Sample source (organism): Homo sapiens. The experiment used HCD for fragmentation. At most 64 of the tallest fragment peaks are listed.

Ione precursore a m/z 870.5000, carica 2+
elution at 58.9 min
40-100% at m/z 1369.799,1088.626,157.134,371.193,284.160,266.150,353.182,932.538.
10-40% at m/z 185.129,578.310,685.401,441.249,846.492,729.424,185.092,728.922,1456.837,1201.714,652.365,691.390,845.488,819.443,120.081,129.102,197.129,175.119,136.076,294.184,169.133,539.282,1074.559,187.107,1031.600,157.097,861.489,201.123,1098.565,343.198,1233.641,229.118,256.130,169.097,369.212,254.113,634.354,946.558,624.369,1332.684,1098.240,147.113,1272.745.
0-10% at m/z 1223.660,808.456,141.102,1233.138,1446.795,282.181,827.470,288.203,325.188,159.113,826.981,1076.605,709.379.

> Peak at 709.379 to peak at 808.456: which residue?
A residue mass of 99.068, that of valine (V), matches the observed gap of 99.077.

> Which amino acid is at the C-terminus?
Residue: lysine (K).

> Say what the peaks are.
  147.113 y1
  294.184 y2
  441.249 y3
  578.310 y4
  691.390 y5
  819.443 y6
  932.538 y7
  1031.600 y8
  1088.626 y9
  1201.714 y10
  1272.745 y11
  1369.799 y12
  685.401 y12++
  1456.837 y13
  728.922 y13++
  826.981 y15++
  185.092 b2
  284.160 b3
  371.193 b4
  539.282 b6
  652.365 b7
  709.379 b8
  808.456 b9
  1446.795 b14
  129.102 y1-H2O
  266.150 b3-H2O
  353.182 b4-H2O
  634.354 b7-H2O
  157.097 a2
  343.198 a4
  624.369 a7
  861.489 prec-H2O++
  141.102 PA-CO internal
  157.134 AL-CO internal
  159.113 VS-CO internal
  169.097 PA internal
  169.133 PV-CO internal
  185.129 AL internal
  187.107 VS internal
  197.129 PV internal
  256.130 SPA internal
  282.181 PAL internal
  369.212 SPAL internal
  120.081 immonium F
  729.424 y13++ M+1

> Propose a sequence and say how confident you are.
SPVSPALGVLQLHFFK (high)

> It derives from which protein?
tRNA wybutosine-synthesizing protein 4 (LCMT2, O60294), residues 438 to 453.

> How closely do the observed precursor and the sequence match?
The computed m/z is 870.4958; the error is therefore +4.8 ppm.